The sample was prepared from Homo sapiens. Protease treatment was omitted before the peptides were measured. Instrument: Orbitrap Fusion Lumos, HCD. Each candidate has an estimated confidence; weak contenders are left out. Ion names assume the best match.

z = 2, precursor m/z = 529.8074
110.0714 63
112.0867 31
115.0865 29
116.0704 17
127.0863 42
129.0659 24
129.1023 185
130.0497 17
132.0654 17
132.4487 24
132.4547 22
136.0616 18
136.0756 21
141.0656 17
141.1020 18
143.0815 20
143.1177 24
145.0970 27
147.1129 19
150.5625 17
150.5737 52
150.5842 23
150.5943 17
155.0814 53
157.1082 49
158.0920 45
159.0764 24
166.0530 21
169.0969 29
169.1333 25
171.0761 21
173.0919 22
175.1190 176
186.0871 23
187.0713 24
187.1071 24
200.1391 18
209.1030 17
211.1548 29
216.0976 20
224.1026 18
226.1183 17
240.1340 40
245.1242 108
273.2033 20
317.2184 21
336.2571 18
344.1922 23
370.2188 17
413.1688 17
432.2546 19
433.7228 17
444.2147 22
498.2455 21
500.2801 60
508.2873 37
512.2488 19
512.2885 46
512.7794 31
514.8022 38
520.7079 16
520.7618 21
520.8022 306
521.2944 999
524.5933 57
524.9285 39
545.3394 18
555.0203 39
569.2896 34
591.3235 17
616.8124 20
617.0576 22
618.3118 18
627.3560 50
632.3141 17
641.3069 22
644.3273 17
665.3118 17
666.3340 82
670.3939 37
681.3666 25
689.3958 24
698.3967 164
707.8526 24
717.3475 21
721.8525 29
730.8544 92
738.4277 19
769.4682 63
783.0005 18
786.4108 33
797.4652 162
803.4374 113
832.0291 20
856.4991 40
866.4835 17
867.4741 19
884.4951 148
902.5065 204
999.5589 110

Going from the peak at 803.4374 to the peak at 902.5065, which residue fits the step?
Gap 99.0691: valine (V), residue mass 99.0684.

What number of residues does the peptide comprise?
10 residues long.

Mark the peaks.
175.1190 (y1); 432.2546 (y4); 545.3394 (y5); 689.3958 (y7); 803.4374 (y8); 902.5065 (y9); 370.2188 (b3); 627.3560 (b6); 698.3967 (b7); 797.4652 (b8); 884.4951 (b9); 157.1082 (y1-H2O); 158.0920 (y1-NH3); 245.1242 (y2-NH3); 344.1922 (y3-NH3); 786.4108 (y8-NH3); 681.3666 (b7-NH3); 866.4835 (b9-H2O); 867.4741 (b9-NH3); 769.4682 (a8); 856.4991 (a9); 520.8022 (p-H2O++); 521.2944 (p-NH3++); 169.0969 (VS-H2O internal); 187.1071 (VS internal); 112.0867 (immonium R-NH3)

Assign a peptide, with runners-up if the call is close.
RVNGSLAVSR - 0.99

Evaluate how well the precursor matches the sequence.
The deviation from the calculated m/z of 529.8069 is +1.0 ppm.

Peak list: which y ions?
y1, y4, y5, y7, y8 and y9.

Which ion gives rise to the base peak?
m/z 521.2944 is identified as p-NH3++, representing the whole peptide after loss of ammonia.

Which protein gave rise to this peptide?
Protein phosphatase 1A (PPM1A, P35813), residues 186 to 195; number of other genes with the same peptide: 1.